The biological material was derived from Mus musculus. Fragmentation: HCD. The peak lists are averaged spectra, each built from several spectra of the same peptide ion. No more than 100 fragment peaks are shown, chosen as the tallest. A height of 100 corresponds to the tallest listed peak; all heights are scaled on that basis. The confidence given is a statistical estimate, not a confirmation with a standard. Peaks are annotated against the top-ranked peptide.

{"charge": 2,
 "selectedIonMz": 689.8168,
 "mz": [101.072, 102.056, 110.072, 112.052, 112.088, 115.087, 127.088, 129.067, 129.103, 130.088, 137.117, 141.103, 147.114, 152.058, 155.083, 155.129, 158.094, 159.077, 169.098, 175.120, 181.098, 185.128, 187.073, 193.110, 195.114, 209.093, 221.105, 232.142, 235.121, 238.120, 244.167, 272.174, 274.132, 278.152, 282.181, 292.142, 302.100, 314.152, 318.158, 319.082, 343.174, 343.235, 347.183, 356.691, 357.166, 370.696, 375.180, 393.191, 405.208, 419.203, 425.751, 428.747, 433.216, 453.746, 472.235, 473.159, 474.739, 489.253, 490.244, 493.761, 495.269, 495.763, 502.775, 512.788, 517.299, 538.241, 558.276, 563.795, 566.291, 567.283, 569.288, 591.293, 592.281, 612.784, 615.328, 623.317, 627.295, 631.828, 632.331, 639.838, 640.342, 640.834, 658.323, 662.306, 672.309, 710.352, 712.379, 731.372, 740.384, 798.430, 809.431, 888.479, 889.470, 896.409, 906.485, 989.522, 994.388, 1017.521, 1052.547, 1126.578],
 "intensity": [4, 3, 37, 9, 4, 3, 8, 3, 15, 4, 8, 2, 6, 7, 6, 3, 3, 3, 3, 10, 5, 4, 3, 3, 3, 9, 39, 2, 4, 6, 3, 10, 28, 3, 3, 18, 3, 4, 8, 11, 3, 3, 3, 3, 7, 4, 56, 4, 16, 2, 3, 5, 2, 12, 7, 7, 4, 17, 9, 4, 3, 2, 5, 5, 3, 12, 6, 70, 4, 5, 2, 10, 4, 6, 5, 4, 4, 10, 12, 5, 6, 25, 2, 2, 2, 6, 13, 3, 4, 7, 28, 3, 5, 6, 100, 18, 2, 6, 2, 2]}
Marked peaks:
| m/z | ion |
|---|---|
| 175.120 | y1 +R |
| 615.328 | y7 |
| 712.379 | y8 +P |
| 356.691 | y8^2 |
| 809.431 | y9 +P |
| 906.485 | y10 +P |
| 453.746 | y10^2 |
| 612.784 | y12^2 +HT[+79.9663] |
| 155.083 | b2 +GP |
| 292.142 | b3 +H |
| 473.159 | b4 +T[+79.9663] |
| 158.094 | y1-17 |
| 888.479 | y10-18 |
| 989.522 | y11-98 |
| 495.269 | y11-98^2 |
| 1126.578 | y12-98 |
| 563.795 | y12-98^2 |
| 274.132 | b3-18 |
| 375.180 | b4-98 |
| 472.235 | b5-98 |
| 569.288 | b6-98 |
| 127.088 | a2 |
| 640.834 | p-98^2 |
| 101.072 | int GA-28 |
| 129.067 | int GA |
| 195.114 | int PP |
| 235.121 | int PH |
| 319.082 | int HT[+79.9663] |
| 110.072 | H immonium |
| 112.088 | R-17 immonium |
| 495.763 | y11-98^2 iso1 |
Suggested sequence: GPHT[+79.9663]PPPPGAAGSR
Certainty: confident, 99%
PTMs: phosphorylation on T4 | Molecular formula: C56H88N19O20P | Share of listed intensity explained: 56% | Backbone bonds with an ion: 7 of 13 | From protein: Protein Noxp20 (Fam114a1, Q9D281) | Protein positions: 194-207 | Taxon: Mus musculus